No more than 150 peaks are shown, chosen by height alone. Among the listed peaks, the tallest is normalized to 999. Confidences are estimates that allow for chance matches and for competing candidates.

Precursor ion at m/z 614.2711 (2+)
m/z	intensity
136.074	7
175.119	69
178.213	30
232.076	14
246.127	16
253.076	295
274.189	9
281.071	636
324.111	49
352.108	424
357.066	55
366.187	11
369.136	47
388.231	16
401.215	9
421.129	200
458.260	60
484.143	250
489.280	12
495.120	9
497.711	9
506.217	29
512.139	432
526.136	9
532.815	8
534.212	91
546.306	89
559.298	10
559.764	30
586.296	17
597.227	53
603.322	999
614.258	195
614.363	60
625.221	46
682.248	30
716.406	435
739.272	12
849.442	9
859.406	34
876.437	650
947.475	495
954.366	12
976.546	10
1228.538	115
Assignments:
- y6, 603.322
- y8, 876.437
- b2, 281.071
- y9, 947.475
- y7, 716.406
- b4, 512.139
- b3, 352.108
- a2, 253.076
- a4, 484.143
- y5, 546.306
- y1, 175.119
- a5, 597.227
- a3, 324.111
- internal HAC(+57.02), 369.136
- b5, 625.221
- y8-NH3, 859.406
- b6, 682.248
- y6-NH3, 586.296
- y3, 388.231
- internal AC(+57.02), 232.076
- y4, 489.280
- b7, 739.272
- b9, 954.366
- y2, 274.189
ID: C(+39.99)HAC(+57.02)IGGTNVR
Conf.: moderate, 75%
Precursor neutral mass: 1226.528 Da

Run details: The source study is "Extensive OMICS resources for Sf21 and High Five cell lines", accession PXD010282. The study covers Spodoptera frugiperda and Trichoplusia ni. Recorded for this sample: strain: High Five; material: cells; extract: tryptic peptides, high pH reversed-phase prefractionated; method: MaxQuant Andromeda peak list, HCD FTMS. Proteins were proteolysed with trypsin. Where isotope peaks gave a fragment's charge, it was converted to its singly charged m/z.